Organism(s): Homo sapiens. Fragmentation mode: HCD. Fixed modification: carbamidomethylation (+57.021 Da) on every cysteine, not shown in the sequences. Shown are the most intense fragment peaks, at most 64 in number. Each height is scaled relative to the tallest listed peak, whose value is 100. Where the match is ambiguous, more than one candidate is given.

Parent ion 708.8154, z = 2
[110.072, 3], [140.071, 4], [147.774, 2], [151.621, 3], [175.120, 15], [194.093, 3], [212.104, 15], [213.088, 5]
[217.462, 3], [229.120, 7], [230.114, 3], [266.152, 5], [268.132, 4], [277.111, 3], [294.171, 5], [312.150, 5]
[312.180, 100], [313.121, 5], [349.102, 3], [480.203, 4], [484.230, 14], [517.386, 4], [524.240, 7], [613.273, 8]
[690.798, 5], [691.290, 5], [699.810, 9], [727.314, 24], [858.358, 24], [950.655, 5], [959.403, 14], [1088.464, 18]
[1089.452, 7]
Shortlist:
1) QTVETMNEGDHR	0.99
Monoisotopic mass: 1415.6099 Da
Matched intensity: 73%
Bond coverage: 8 of 11
From protein: Gem-associated protein 6 (GEMIN6, Q8WXD5)
Species: Homo sapiens
Matched peaks:
- 312.180: y2
- 858.358: y7
- 727.314: y6
- 212.104: b2-18
- 175.120: y1
- 484.230: y4
- 959.403: y8
- 699.810: p-18^2
- 613.273: y5
- 229.120: VE internal
- 294.171: y2-18
- 213.088: b2-17
- 480.203: y8^2
- 230.114: b2
- 110.072: imm. H